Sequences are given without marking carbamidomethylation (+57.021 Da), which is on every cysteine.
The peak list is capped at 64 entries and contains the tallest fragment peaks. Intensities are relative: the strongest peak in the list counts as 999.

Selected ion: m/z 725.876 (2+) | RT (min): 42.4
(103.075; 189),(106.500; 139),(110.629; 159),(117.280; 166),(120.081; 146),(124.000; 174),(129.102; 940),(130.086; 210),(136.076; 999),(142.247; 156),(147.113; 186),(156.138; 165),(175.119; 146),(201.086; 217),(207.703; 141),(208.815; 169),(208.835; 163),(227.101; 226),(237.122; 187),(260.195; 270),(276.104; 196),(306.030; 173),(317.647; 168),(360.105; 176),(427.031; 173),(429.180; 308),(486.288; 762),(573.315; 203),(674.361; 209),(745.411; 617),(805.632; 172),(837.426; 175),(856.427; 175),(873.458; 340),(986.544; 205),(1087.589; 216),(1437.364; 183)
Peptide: EAYTLQATSPEIK
Confidence: 0.99
Lower-ranked matches: nothing close
Modified residues: none; Chemical formula: C64H103N15O23; Monoisotopic mass: 1449.7351 Da; Neutral mass: 1449.737 Da; Order not shown by the fragments: E1-A2, P10-E11
What each peak is:
mz,ion
147.113,y1
260.195,y2
486.288,y4
573.315,y5
674.361,y6
745.411,y7
873.458,y8
986.544,y9
1087.589,y10
201.086,b2
129.102,y1-18
130.086,y1-17
856.427,y8-17
227.101,internal PE
136.076,immonium Y

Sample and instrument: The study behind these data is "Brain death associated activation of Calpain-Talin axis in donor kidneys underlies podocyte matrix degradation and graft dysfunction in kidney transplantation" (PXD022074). The sample originates from Homo sapiens. Sample conditions: run type: fraction series; material: kidney cortex biopsy, pooled; fraction: gel slice 05. The protease used was trypsin. Measurements were performed with Q Exactive HF as the instrument.